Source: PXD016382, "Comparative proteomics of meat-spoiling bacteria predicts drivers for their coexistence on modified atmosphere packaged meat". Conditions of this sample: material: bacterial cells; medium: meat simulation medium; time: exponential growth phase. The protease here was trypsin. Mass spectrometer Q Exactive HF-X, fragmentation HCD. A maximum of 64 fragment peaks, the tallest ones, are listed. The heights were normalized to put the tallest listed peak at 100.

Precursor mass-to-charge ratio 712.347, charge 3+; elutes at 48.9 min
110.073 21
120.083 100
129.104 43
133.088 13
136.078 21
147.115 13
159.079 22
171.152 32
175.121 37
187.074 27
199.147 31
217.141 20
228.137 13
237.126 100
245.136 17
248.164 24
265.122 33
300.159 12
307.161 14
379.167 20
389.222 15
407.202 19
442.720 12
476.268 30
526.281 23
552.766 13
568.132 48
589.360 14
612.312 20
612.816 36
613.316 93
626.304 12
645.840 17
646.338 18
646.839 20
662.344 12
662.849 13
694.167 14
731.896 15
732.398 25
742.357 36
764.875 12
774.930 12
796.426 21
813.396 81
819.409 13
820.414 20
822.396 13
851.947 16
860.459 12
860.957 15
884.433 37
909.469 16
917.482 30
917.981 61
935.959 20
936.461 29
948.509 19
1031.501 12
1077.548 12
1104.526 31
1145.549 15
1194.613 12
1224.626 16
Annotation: 175.12 is y1+ | 389.22 is y3+ | 526.28 is y4+ | 613.32 is y5+ | 307.16 is y5++ | 742.36 is y6+ | 813.40 is y7+ | 407.20 is y7++ | 884.43 is y8+ | 442.72 is y8++ | 1031.50 is y9+ | 1145.55 is y10+ | 764.88 is y13++ | 822.40 is y14++ | 935.96 is y16++ | 265.12 is b2+ | 379.17 is b3+ | 1104.53 is b9+ | 552.77 is b9++ | 626.30 is b10++ | 237.13 is a2+ | 228.14 is NI internal | 110.07 is immonium H | 120.08 is immonium F | 136.08 is immonium Y | 936.46 is y16++ M+1
Suggested sequence: TYNIDHFVNFAAESHVDR
ID confidence: 0.99
Modifications: none | Elemental formula: C95H135N27O30 | Theoretical neutral mass: 2133.9868 Da | Intensity explained: 51% | Bond coverage: 13 of 17 | Protein match: dTDP-glucose 4,6-dehydratase (rfbB, A0A4R9CNZ2) | Location: 72-89 | Protein's organism: Carnobacterium divergens | Measured neutral mass: 2134.019 Da | Stretches of unproven order: T1-Y2, H6-V8, V16-D17